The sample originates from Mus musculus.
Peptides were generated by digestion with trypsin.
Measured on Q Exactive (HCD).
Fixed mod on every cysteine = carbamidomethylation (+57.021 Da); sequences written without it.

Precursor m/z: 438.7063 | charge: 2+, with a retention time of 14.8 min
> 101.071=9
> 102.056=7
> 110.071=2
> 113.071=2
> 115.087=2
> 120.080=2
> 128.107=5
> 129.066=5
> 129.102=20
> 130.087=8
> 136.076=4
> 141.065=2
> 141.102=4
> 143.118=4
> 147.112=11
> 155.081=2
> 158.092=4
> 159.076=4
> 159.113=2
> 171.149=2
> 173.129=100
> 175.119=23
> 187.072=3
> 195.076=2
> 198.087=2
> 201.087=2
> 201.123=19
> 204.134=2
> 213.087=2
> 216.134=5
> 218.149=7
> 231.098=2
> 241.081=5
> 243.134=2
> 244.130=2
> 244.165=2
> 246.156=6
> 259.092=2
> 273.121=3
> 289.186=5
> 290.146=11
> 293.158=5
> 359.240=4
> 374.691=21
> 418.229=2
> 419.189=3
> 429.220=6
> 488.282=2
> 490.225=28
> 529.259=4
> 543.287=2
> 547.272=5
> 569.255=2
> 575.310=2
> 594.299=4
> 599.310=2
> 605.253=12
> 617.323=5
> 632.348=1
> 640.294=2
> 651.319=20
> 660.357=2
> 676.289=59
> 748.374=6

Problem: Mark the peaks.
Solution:
175.119	y1
290.146	y2
419.189	y3
490.225	y4
605.253	y5
676.289	y6
201.123	b2
158.092	y1-NH3
273.121	y2-NH3
569.255	b6-H2O
173.129	a2
244.165	a3
159.076	internal-AD-CO
187.072	internal-AD
201.087	internal-AE
102.056	imm. E

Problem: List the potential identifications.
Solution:
  SIADAEDR, 0.99

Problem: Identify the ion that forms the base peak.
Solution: The annotation at m/z 173.129 is a2, which stands for the first 2 residues (SI), charge 1+, minus CO.

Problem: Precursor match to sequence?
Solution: m/z calculated: 438.7065. Resulting error: -0.5 ppm.